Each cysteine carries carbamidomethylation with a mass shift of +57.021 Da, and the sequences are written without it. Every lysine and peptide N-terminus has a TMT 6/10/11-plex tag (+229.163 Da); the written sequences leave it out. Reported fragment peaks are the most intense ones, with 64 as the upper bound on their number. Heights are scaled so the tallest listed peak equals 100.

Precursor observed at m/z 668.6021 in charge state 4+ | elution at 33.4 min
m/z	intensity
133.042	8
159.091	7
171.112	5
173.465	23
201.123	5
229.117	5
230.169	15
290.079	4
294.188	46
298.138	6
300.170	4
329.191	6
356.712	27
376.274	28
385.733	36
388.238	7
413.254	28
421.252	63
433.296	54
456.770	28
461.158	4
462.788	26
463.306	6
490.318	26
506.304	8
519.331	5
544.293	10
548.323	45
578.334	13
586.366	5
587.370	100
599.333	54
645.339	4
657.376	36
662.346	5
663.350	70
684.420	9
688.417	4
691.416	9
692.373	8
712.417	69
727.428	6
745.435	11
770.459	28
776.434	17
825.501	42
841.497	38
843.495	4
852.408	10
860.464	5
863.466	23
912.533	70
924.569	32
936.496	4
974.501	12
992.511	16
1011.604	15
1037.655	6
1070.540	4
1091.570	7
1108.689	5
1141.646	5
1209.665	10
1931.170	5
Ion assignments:
376.27 → y1
490.32 → y2
587.37 → y3
294.19 → y3(2+)
688.42 → y4
745.44 → y5
860.46 → y6
974.50 → y7
388.24 → b2
599.33 → b4
712.42 → b5
825.50 → b6
924.57 → b7
1037.66 → b8
1108.69 → b9
727.43 → y5-H2O
1070.54 → y8-H2O
684.42 → a5
461.16 → int(CWN)
133.04 → immonium C(cam)
159.09 → immonium W
230.17 → intact tag
Peptide: GTPNILVLAECWNNDGTPNK
P(correct): 0.99
Mods: only the fixed ones
Calculated mass: 2670.3841 Da
Cleavages seen: 14 of 19
Species: Chaetomium thermophilum
Observed mass: 2670.379 Da
Stretches of unproven order: G1-T2, P3-N4, E10-N13

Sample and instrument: The sample material stems from Thermochaetoides thermophila. Cleaved with trypsin. Which instrument and fragmentation? Q Exactive Plus and HCD.